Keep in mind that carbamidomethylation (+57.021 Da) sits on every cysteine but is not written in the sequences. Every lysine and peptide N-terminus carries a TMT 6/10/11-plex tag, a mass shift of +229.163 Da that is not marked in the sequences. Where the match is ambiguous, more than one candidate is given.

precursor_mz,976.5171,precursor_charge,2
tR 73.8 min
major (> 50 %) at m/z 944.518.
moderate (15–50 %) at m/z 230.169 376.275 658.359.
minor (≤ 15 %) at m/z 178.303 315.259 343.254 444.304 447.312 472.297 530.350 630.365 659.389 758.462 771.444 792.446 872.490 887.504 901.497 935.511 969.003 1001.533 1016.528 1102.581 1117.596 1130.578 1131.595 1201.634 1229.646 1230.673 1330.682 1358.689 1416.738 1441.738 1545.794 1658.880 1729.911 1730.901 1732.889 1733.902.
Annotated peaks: 376.275 = y1 | 447.312 = y2 | 343.254 = b1 | 472.297 = b2 | 658.359 = b4 | 771.444 = b5 | 872.490 = b6 | 1001.533 = b7 | 1130.578 = b8 | 1229.646 = b9 | 1358.689 = b10 | 530.350 = y3-CH4SO | 659.389 = y4-CH4SO | 758.462 = y5-CH4SO | 887.504 = y6-CH4SO | 1117.596 = y8-CH4SO | 1230.673 = y9-CH4SO | 1416.738 = y11-CH4SO | 315.259 = a1 | 444.304 = a2 | 630.365 = a4 | 1102.581 = a8 | 944.518 = parent-CH4SO++ | 230.169 = cleaved tag
ID: LEGELTEEVEM[+15.9949]AK - very strong, 99%
Theoretical neutral mass: 1951.0226 Da
Precursor mass error: -1.5 ppm
Bonds covered: 11 of 12
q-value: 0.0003
Order not shown by the fragments: G3-E4

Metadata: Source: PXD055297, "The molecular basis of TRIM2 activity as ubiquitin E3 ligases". Organisms in this study: Homo sapiens and Mus musculus. Sample conditions: method: TMT isobaric labelling, high pH reversed-phase fractionation, nanoLC-MS/MS DDA; fraction: fraction 7. The digesting enzyme was trypsin. Fragmentation used: HCD.